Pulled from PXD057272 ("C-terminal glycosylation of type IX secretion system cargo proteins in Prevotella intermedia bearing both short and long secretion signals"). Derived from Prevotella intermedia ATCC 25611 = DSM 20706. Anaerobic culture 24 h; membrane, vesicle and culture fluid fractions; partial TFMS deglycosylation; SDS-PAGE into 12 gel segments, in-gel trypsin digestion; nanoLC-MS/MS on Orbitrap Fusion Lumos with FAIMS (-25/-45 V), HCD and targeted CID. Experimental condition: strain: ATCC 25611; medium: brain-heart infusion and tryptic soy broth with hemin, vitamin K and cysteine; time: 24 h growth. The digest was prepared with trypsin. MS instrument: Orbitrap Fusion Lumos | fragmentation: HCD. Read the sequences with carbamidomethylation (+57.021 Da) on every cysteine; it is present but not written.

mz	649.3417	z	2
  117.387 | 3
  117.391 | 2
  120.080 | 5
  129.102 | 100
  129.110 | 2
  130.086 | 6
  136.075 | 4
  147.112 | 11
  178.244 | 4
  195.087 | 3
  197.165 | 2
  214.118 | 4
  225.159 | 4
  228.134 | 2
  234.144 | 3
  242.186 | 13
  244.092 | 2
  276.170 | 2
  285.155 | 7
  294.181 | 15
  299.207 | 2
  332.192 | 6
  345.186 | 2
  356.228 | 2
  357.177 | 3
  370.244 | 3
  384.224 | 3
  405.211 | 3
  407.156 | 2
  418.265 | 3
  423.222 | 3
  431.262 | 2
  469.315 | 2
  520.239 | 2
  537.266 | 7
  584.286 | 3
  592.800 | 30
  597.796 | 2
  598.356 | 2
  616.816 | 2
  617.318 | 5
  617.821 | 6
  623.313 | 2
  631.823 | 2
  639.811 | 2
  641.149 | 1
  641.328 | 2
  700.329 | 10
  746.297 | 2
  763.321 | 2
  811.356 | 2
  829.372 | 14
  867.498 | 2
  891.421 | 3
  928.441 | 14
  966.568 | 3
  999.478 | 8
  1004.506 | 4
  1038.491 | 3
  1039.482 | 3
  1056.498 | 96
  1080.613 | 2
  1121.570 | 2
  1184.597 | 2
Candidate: LKGAVEYNEFK (confidence 99%)
Molecular formula: C60H92N14O18; Calculated mass: 1296.6714 Da; Mass error: -2.0 ppm; Backbone bonds with an ion: 10 of 10; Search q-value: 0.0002; Stretches of unproven order: none
Labelled peaks: [(129.102, "y1-H2O"), (1056.498, "y9"), (592.800, "y10(2+)"), (294.181, "y2"), (829.372, "y6"), (928.441, "y7"), (242.186, "b2"), (147.112, "y1"), (700.329, "y5"), (999.478, "y8"), (537.266, "y4"), (130.086, "y1-NH3"), (120.080, "imm. F"), (1004.506, "b9"), (225.159, "b2-NH3"), (136.075, "imm. Y"), (370.244, "b4"), (1038.491, "y9-H2O"), (357.177, "internal GAVE"), (584.286, "y10-NH3(2+)"), (405.211, "y3-H2O"), (423.222, "y3"), (228.134, "internal GAV"), (520.239, "y4-NH3"), (598.356, "b6"), (276.170, "y2-H2O"), (299.207, "b3"), (407.156, "internal EYN"), (244.092, "internal NE"), (469.315, "b5"), (811.356, "y6-H2O"), (356.228, "internal KGAV"), (1184.597, "y10")]
Looks chimeric with: TSRPAQLLVGGAK (2+), giving y4 332.192, b3 345.186, y5 431.262, b8 867.498, b9 966.568, b11 1080.613